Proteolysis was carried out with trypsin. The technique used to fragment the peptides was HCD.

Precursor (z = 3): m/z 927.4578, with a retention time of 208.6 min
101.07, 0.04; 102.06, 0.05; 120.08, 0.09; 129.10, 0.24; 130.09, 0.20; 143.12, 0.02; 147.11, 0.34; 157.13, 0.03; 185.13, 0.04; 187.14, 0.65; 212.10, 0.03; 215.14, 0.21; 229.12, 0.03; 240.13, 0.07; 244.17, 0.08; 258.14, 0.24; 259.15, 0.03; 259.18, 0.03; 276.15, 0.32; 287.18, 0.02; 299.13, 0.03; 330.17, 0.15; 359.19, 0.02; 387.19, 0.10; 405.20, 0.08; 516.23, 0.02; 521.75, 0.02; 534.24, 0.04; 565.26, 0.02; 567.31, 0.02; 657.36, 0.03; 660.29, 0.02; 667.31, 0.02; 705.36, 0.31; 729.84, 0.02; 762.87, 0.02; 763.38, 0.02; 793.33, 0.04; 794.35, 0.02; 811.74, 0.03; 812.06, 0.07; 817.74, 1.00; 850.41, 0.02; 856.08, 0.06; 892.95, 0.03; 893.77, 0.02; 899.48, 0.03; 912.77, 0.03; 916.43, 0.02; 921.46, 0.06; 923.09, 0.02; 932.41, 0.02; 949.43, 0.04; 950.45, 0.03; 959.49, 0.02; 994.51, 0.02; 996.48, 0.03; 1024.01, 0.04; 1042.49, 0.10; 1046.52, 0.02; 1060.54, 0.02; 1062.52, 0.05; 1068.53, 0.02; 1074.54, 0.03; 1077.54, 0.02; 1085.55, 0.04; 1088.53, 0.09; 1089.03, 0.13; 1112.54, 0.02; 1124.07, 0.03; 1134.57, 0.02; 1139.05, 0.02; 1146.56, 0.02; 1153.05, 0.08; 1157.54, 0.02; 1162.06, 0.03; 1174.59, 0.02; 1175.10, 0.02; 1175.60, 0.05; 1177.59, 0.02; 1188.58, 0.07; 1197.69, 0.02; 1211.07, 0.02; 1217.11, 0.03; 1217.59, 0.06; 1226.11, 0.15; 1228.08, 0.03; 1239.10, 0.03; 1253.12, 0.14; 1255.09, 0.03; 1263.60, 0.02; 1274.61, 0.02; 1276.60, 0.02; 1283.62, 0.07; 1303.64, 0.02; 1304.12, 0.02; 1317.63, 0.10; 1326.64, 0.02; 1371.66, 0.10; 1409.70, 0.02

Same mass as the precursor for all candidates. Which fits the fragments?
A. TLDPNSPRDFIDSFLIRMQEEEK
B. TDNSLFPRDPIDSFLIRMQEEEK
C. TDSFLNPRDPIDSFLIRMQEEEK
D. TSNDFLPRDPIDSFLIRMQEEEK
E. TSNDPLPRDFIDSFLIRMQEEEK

Best fit: A
b and y ions that find a matching peak: 26 for A, 18 for B, 19 for C, 18 for D and 21 for E.

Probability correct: 99%
Fragment annotation: 101.07 = immonium Q, 102.06 = immonium E, 120.08 = immonium F, 129.10 = y1-H2O, 130.09 = y1-NH3, 147.11 = y1, 187.14 = a2, 212.10 = int. PN, 215.14 = b2, 229.12 = int. LD, 258.14 = y2-H2O, 276.15 = y2, 299.13 = int. PNS, 330.17 = b3, 387.19 = y3-H2O, 405.20 = y3, 516.23 = y4-H2O, 534.24 = y4, 667.31 = int. PNSPRD, 705.36 = y11 2+, 729.84 = b13 2+, 762.87 = y12 2+, 793.33 = y6, 817.74 = y20 3+, 856.08 = y21 3+, 892.95 = y14 2+, 893.77 = y22 3+, 921.46 = precursor-H2O 3+, 932.41 = y7-NH3, 949.43 = y7, 950.45 = y15 2+, 994.51 = b17 2+, 996.48 = b9, 1062.52 = y8, 1068.53 = y17-NH3 2+, 1124.07 = b19 2+, 1175.60 = y9, 1177.59 = y19 2+, 1188.58 = b20 2+, 1217.11 = y20-H2O 2+, 1217.59 = y20-NH3 2+, 1226.11 = y20 2+, 1253.12 = b21 2+, 1274.61 = y21-H2O 2+, 1283.62 = y21 2+, 1317.63 = b22 2+, 1371.66 = b12, 1409.70 = y11